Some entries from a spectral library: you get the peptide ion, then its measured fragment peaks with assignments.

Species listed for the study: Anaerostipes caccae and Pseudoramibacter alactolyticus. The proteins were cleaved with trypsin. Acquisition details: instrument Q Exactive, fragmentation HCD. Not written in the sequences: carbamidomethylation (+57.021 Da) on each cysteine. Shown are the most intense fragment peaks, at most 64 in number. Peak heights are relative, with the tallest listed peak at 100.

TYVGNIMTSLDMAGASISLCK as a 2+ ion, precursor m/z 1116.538
```text
154.517 [12];
228.135 [14] [int NI];
233.730 [13];
237.123 [69] [a2+];
265.118 [64] [b2+];
271.139 [18] [int VGN];
307.143 [34] [y2+];
344.831 [16];
379.031 [15];
472.216 [19];
490.557 [16];
507.261 [65] [y4+];
518.224 [30] [b5-NH3+];
605.102 [16];
631.311 [25] [b6-NH3+];
648.341 [23] [b6+];
707.370 [27] [y6+];
719.345 [21];
835.439 [40] [y8+];
906.473 [45] [y9+];
929.455 [22];
1037.513 [46] [y10+];
1152.532 [67] [y11+];
1265.612 [30] [y12+];
1352.651 [69] [y13+];
1453.703 [71] [y14+];
1584.760 [100] [y15+];
1585.735 [30];
2237.981 [27]
```
Estimated confidence: 99%

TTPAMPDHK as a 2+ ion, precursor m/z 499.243
```text
70.066 [99] [immonium P];
70.184 [4];
71.007 [4];
72.082 [8];
74.061 [12] [a1+];
84.045 [8];
84.081 [27] [immonium K-NH3];
86.097 [13];
89.385 [4];
92.475 [4];
110.072 [38] [immonium H];
112.076 [10];
112.755 [4];
119.907 [4];
124.943 [5];
129.103 [25] [y1-H2O+];
130.086 [82] [y1-NH3+];
136.075 [6];
141.102 [33] [int PA-CO];
147.113 [16] [y1+];
156.077 [10];
157.097 [31];
159.076 [9];
169.097 [71] [int PA];
175.108 [100] [a2+];
203.103 [46] [b2+];
204.244 [5];
249.411 [5];
266.162 [24] [y2-H2O+];
284.172 [61] [y2+];
300.137 [20] [int PAM];
350.146 [7] [int PDH];
368.155 [9];
381.180 [7];
389.188 [25] [y7-H2O++];
397.190 [7] [int PAMP];
398.195 [92] [y7++];
401.721 [5];
478.240 [14] [y4-H2O+];
496.252 [67] [y4+];
512.216 [16] [int PAMPD];
609.275 [9];
613.261 [6];
613.573 [5];
621.276 [7];
627.291 [43] [y5+];
649.273 [14] [int PAMPDH];
667.277 [7];
680.311 [7];
685.325 [5];
698.334 [37] [y6+];
777.364 [9] [y7-H2O+];
795.380 [80] [y7+];
960.492 [5]
```
Estimated confidence: 99%